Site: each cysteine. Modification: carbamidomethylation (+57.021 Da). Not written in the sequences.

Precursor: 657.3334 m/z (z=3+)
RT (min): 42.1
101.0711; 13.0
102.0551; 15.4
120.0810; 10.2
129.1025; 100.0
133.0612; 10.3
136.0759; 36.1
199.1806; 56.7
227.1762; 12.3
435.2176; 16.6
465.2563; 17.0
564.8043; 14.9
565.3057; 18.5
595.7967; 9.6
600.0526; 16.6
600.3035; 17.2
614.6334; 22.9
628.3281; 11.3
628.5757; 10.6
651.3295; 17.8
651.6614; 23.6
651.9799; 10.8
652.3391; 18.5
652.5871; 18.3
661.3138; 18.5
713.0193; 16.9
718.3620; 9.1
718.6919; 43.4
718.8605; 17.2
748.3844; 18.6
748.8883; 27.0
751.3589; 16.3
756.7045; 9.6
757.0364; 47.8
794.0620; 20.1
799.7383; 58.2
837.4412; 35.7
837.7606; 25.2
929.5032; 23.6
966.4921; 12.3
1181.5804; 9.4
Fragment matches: imm E (102.06); imm F (120.08); y1-H2O (129.10); imm Y (136.08); b3 (435.22); precursor-H2O+++ (651.33); precursor-NH3+++ (651.66); b5 (661.31); y6 (837.44); y7 (966.49); y10 (1181.58)
Peptide: RFMPEKGSAEYEELRK
Est. probability: 90%
Also possible: none found
Modifications: none; Molecular formula: C86H136N24O27S; Calculated mass: 1968.9727 Da; Share of listed intensity explained: 33%; Cleavages seen: 5 of 15; Order not shown by the fragments: R1-M3, P4-E5, G7-A9, Y11-K16

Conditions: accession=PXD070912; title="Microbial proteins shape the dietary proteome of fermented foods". Recorded for this sample: material: tempeh; extract: SDS lysate, S-Trap tryptic peptides. Digest: trypsin. Fragmentation was carried out by HCD, with Orbitrap Exploris 480 as the instrument.